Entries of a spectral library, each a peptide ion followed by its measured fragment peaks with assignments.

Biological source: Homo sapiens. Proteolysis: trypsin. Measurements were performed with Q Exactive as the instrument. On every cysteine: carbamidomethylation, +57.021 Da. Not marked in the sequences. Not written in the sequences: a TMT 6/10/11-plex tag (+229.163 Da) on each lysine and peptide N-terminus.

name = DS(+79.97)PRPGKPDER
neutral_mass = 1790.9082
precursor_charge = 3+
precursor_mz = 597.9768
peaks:
110.07 ; intensité 11
112.09 ; intensité 19 [R-17 immonium]
115.09 ; intensité 10
116.07 ; intensité 7
136.06 ; intensité 5
155.13 ; intensité 6
156.12 ; intensité 5
158.09 ; intensité 7 [y1-17]
173.15 ; intensité 10
175.12 ; intensité 43 [y1]
176.16 ; intensité 7
185.10 ; intensité 6
186.15 ; intensité 6
230.17 ; intensité 42 [intact tag]
242.14 ; intensité 7
247.20 ; intensité 5
254.16 ; intensité 12 [int PR]
269.12 ; intensité 6
273.21 ; intensité 15
286.15 ; intensité 8 [y2-18]
287.13 ; intensité 7 [y2-17]
304.16 ; intensité 100 [y2]
334.19 ; intensité 6 [b4-98(2+)]
345.20 ; intensité 38 [b1]
404.23 ; intensité 7
404.92 ; intensité 5
414.22 ; intensité 63 [b2-98]
432.23 ; intensité 13
470.27 ; intensité 13
473.29 ; intensité 8
489.29 ; intensité 8
504.24 ; intensité 5
512.20 ; intensité 5 [b2]
512.34 ; intensité 10 [int PGK]
513.28 ; intensité 7
519.29 ; intensité 5
528.30 ; intensité 6
532.81 ; intensité 5
545.31 ; intensité 5
551.31 ; intensité 24
551.64 ; intensité 31
559.64 ; intensité 11
559.98 ; intensité 13
562.82 ; intensité 6
565.32 ; intensité 16 [parent-98(3+)]
565.65 ; intensité 20 [parent-98(3+) isotope]
571.32 ; intensité 14
610.85 ; intensité 6
632.36 ; intensité 7 [y9-17(2+)]
640.87 ; intensité 15 [y9(2+)]
695.89 ; intensité 13 [b9-98(2+)]
696.39 ; intensité 17 [b9-98(2+) isotope]
704.90 ; intensité 8
705.40 ; intensité 12
724.42 ; intensité 12 [int PGKPD]
749.40 ; intensité 7
760.91 ; intensité 5
761.90 ; intensité 5
769.41 ; intensité 5
769.92 ; intensité 7
770.41 ; intensité 8
977.57 ; intensité 10
1027.57 ; intensité 13 [y7]
1236.67 ; intensité 5
END
Estimated confidence: confident

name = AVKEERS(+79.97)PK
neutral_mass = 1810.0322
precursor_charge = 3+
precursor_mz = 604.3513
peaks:
110.07 ; intensité 12
112.05 ; intensité 15
112.09 ; intensité 9 [R-17 immonium]
118.09 ; intensité 6
136.06 ; intensité 12
136.08 ; intensité 9
143.43 ; intensité 5
152.06 ; intensité 16
155.13 ; intensité 22
156.12 ; intensité 7
158.14 ; intensité 10
161.00 ; intensité 6
173.15 ; intensité 13
175.12 ; intensité 10
176.16 ; intensité 10
186.15 ; intensité 5
198.13 ; intensité 6
213.32 ; intensité 6
230.17 ; intensité 100 [intact tag]
248.18 ; intensité 25
274.66 ; intensité 9
301.21 ; intensité 11 [b1]
303.18 ; intensité 14
305.11 ; intensité 6
310.84 ; intensité 6
315.99 ; intensité 7
376.28 ; intensité 22 [y1]
397.87 ; intensité 7
400.28 ; intensité 9 [b2]
417.80 ; intensité 9
423.26 ; intensité 15
450.26 ; intensité 12
473.33 ; intensité 57 [y2]
487.11 ; intensité 6
508.31 ; intensité 11 [b5(2+)]
517.30 ; intensité 18
542.35 ; intensité 13 [y3-98]
556.69 ; intensité 10
562.36 ; intensité 9
562.69 ; intensité 12
565.35 ; intensité 19
566.02 ; intensité 19
571.69 ; intensité 85 [parent-98(3+)]
577.70 ; intensité 80
620.87 ; intensité 27 [b7-98(2+)]
669.89 ; intensité 7
680.59 ; intensité 7
764.47 ; intensité 13
769.45 ; intensité 10
771.46 ; intensité 15
778.47 ; intensité 24
779.97 ; intensité 44
787.47 ; intensité 14
788.98 ; intensité 41
793.98 ; intensité 11
794.47 ; intensité 18
987.62 ; intensité 7
1376.02 ; intensité 7
1529.60 ; intensité 8
1739.85 ; intensité 7
1804.40 ; intensité 7
END
Estimated confidence: confident

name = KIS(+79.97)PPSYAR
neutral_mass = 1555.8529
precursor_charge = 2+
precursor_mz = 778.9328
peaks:
112.09 ; intensité 7 [R-17 immonium]
115.09 ; intensité 4
136.08 ; intensité 3 [Y immonium]
155.13 ; intensité 5
156.12 ; intensité 4
158.09 ; intensité 4 [y1-17]
167.08 ; intensité 4
173.15 ; intensité 7
175.12 ; intensité 27 [y1]
176.16 ; intensité 4
186.15 ; intensité 4
230.17 ; intensité 48 [intact tag]
246.16 ; intensité 4 [y2]
248.18 ; intensité 6
385.27 ; intensité 5
394.28 ; intensité 5
409.22 ; intensité 3 [y3]
411.80 ; intensité 3
419.80 ; intensité 12
433.31 ; intensité 3
433.79 ; intensité 7 [b4-98(2+)]
496.25 ; intensité 3 [y4]
511.84 ; intensité 4
516.83 ; intensité 5
525.84 ; intensité 11 [b6-98(2+)]
533.27 ; intensité 4
534.26 ; intensité 4
534.85 ; intensité 3
559.43 ; intensité 13 [a1]
576.28 ; intensité 3 [y5-17]
584.37 ; intensité 3
587.43 ; intensité 34 [b1]
593.30 ; intensité 3 [y5]
593.37 ; intensité 8
607.37 ; intensité 8 [b7-98(2+)]
616.38 ; intensité 5
630.32 ; intensité 8
651.90 ; intensité 4
672.35 ; intensité 6 [y6-18]
672.52 ; intensité 5 [a2]
673.33 ; intensité 10 [y6-17]
690.35 ; intensité 75 [y6]
700.51 ; intensité 8 [b2]
708.94 ; intensité 4
720.94 ; intensité 7
721.43 ; intensité 11
729.94 ; intensité 100 [parent-98(2+)]
738.95 ; intensité 78
759.38 ; intensité 7 [y7-98]
769.53 ; intensité 52 [b3-98]
787.54 ; intensité 11
872.46 ; intensité 10 [y8-98]
1050.67 ; intensité 3 [b6-98]
1229.72 ; intensité 7
1283.73 ; intensité 5
1286.74 ; intensité 10
1300.75 ; intensité 13
1301.75 ; intensité 19
1303.76 ; intensité 23
1304.76 ; intensité 38
1318.77 ; intensité 6
1321.78 ; intensité 8
1322.77 ; intensité 15
1332.76 ; intensité 6
END
Estimated confidence: confident

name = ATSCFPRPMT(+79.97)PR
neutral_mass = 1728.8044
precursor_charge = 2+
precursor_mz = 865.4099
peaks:
110.07 ; intensité 11
112.09 ; intensité 19 [R-17 immonium]
115.09 ; intensité 17
116.07 ; intensité 8
138.05 ; intensité 8
141.10 ; intensité 8
167.08 ; intensité 8
169.10 ; intensité 14
173.15 ; intensité 9
175.12 ; intensité 28 [y1]
176.16 ; intensité 9
186.15 ; intensité 15
212.14 ; intensité 18
230.17 ; intensité 100 [intact tag]
237.13 ; intensité 6
248.18 ; intensité 6
255.14 ; intensité 7 [y2-17]
272.17 ; intensité 47 [y2]
273.21 ; intensité 19 [a1]
301.21 ; intensité 21 [b1]
312.14 ; intensité 8
342.13 ; intensité 14
355.21 ; intensité 6 [y3-98]
376.28 ; intensité 21
382.41 ; intensité 6
402.26 ; intensité 9 [b2]
507.20 ; intensité 6
542.35 ; intensité 18
561.36 ; intensité 6
621.32 ; intensité 8 [a4]
649.32 ; intensité 16 [b4]
680.84 ; intensité 9 [b10-98(2+)]
681.34 ; intensité 19
689.85 ; intensité 6
738.87 ; intensité 14
752.45 ; intensité 6
754.44 ; intensité 9
769.39 ; intensité 6
773.90 ; intensité 11
778.38 ; intensité 6 [b5-18]
786.91 ; intensité 13
794.43 ; intensité 6
794.90 ; intensité 6
795.39 ; intensité 8
795.91 ; intensité 58
796.39 ; intensité 15 [b5]
807.92 ; intensité 8
808.41 ; intensité 23
816.92 ; intensité 24
825.93 ; intensité 9
910.46 ; intensité 6
966.50 ; intensité 6
1032.51 ; intensité 9 [b7-17]
1033.51 ; intensité 12
1189.55 ; intensité 6
1290.61 ; intensité 9
1360.65 ; intensité 7
1361.67 ; intensité 20
1370.63 ; intensité 6
1432.70 ; intensité 8
1434.69 ; intensité 8
1435.69 ; intensité 21
1493.76 ; intensité 10
1669.15 ; intensité 6
END
Estimated confidence: confident

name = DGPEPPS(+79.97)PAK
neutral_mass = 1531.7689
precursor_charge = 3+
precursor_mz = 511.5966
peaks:
110.07 ; intensité 5
115.09 ; intensité 3
139.09 ; intensité 16
141.10 ; intensité 5 [int PA-28]
158.09 ; intensité 4
167.08 ; intensité 27
169.10 ; intensité 4 [int PA]
173.15 ; intensité 9
175.12 ; intensité 19
176.16 ; intensité 4
186.15 ; intensité 4
195.08 ; intensité 7
195.11 ; intensité 7 [int PP]
208.11 ; intensité 14
230.17 ; intensité 56 [intact tag]
236.14 ; intensité 5
238.12 ; intensité 6
247.20 ; intensité 4
248.18 ; intensité 5
250.14 ; intensité 9
264.13 ; intensité 16
265.06 ; intensité 3 [int PS(+79.97)]
271.68 ; intensité 7
272.69 ; intensité 22 [y3(2+)]
273.21 ; intensité 14
283.18 ; intensité 4
301.21 ; intensité 36
305.18 ; intensité 4
307.20 ; intensité 16 [y4-98(2+)]
321.19 ; intensité 3
334.12 ; intensité 5
345.20 ; intensité 29 [b1]
354.21 ; intensité 5
362.11 ; intensité 7 [int PPS(+79.97)]
371.24 ; intensité 10
374.22 ; intensité 8 [a2]
375.23 ; intensité 4
376.27 ; intensité 49 [y1]
402.22 ; intensité 95 [b2]
404.25 ; intensité 5 [y6-98(2+)]
415.29 ; intensité 20
447.31 ; intensité 52 [y2]
451.27 ; intensité 4
453.24 ; intensité 7 [y6(2+)]
457.30 ; intensité 4
468.29 ; intensité 27
473.33 ; intensité 4
498.32 ; intensité 5
499.27 ; intensité 19 [b3]
526.32 ; intensité 15
544.36 ; intensité 37 [y3]
565.34 ; intensité 16
582.31 ; intensité 4
600.32 ; intensité 79 [a4]
609.35 ; intensité 4
613.39 ; intensité 13 [y4-98]
623.37 ; intensité 7
627.31 ; intensité 4
627.37 ; intensité 4
628.31 ; intensité 100 [b4]
641.38 ; intensité 87
703.39 ; intensité 10
710.44 ; intensité 13 [y5-98]
725.37 ; intensité 4 [b5]
END
Estimated confidence: confident

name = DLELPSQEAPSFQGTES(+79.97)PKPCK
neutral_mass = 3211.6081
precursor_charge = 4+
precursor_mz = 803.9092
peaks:
110.07 ; intensité 3
120.08 ; intensité 12 [F immonium]
157.10 ; intensité 9 [int PS-28]
165.10 ; intensité 2
167.08 ; intensité 12 [int PS-18]
173.15 ; intensité 3
184.11 ; intensité 7
185.09 ; intensité 14 [int PS]
202.12 ; intensité 6
207.11 ; intensité 3
230.17 ; intensité 31 [intact tag]
241.08 ; intensité 3
258.11 ; intensité 7 [int QE]
295.14 ; intensité 10 [int PSQ-18]
313.15 ; intensité 12 [int PSQ]
314.15 ; intensité 6
329.14 ; intensité 2 [int QEA]
345.20 ; intensité 13 [b1]
349.19 ; intensité 3
376.27 ; intensité 11 [y1]
386.26 ; intensité 8
430.29 ; intensité 5 [a2]
442.19 ; intensité 9 [int PSQE]
455.32 ; intensité 4 [int PK]
458.28 ; intensité 11 [b2]
460.22 ; intensité 4 [int PSFQ]
536.31 ; intensité 3 [y2]
544.34 ; intensité 32 [y5(2+)]
559.33 ; intensité 10 [a3]
571.30 ; intensité 3
578.85 ; intensité 5 [y6-98(2+)]
586.32 ; intensité 3
587.32 ; intensité 83 [b3]
587.85 ; intensité 2
633.36 ; intensité 38 [y3]
643.37 ; intensité 4 [y7-98(2+)]
672.41 ; intensité 12 [a4]
682.40 ; intensité 3 [b4-18]
693.89 ; intensité 3 [y8-98(2+)]
699.41 ; intensité 3
700.41 ; intensité 100 [b4]
722.40 ; intensité 12 [y9-98(2+)]
731.41 ; intensité 4
754.95 ; intensité 4
777.92 ; intensité 6
786.43 ; intensité 5 [y10-98(2+)]
795.44 ; intensité 4
797.46 ; intensité 3 [b5]
811.45 ; intensité 3
856.50 ; intensité 2 [a6]
859.97 ; intensité 5 [y11-98(2+)]
866.48 ; intensité 7 [b6-18]
884.49 ; intensité 8 [b6]
894.97 ; intensité 2
903.48 ; intensité 6 [y12-98(2+)]
933.55 ; intensité 4
943.00 ; intensité 3
952.01 ; intensité 18 [y13-98(2+)]
961.01 ; intensité 3
1012.55 ; intensité 5 [b7]
1087.67 ; intensité 8 [y5]
1141.59 ; intensité 7 [b8]
1212.63 ; intensité 4 [b9]
1443.81 ; intensité 3 [y9-98]
END
Estimated confidence: fairly confident